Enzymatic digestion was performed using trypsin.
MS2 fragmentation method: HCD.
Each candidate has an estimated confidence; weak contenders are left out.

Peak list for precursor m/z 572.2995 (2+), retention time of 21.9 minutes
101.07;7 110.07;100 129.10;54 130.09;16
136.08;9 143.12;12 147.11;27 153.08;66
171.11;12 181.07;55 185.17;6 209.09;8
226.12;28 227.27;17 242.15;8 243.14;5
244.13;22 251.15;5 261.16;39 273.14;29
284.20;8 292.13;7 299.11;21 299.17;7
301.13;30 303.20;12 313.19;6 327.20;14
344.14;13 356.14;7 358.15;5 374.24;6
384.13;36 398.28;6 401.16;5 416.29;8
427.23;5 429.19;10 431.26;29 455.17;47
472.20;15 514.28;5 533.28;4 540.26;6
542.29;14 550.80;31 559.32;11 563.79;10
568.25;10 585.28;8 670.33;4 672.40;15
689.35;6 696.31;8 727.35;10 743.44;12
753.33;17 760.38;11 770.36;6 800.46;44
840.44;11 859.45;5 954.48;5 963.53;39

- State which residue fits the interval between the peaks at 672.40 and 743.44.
  The gap equals 71.04 and corresponds to alanine (A), which has a residue mass of 71.04.

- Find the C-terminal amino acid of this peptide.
  Residue: lysine (K).

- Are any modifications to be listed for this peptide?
  Yes, carbamylation on the N-terminus.

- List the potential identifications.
  (carb)-HYGALQGLNK - 90%

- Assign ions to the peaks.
    101.07 Q immonium
  110.07 H immonium
  129.10 y1-H2O
  130.09 y1-NH3
  136.08 Y immonium
  143.12 internal GL-CO
  147.11 y1
  153.08 a1
  171.11 internal GL
  181.07 b1
  242.15 internal LQ
  243.14 y2-H2O
  244.13 y2-NH3
  261.16 y2
  292.13 internal YGA
  299.17 internal LQG
  313.19 internal ALQ
  344.14 b2
  374.24 y3
  401.16 b3
  431.26 y4
  472.20 b4
  542.29 y5-NH3
  559.32 y5
  563.79 precursor-NH3 2+
  585.28 b5
  672.40 y6
  696.31 b6-NH3
  743.44 y7
  753.33 b7-NH3
  770.36 b7
  800.46 y8
  963.53 y9

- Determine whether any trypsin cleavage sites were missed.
  None were missed.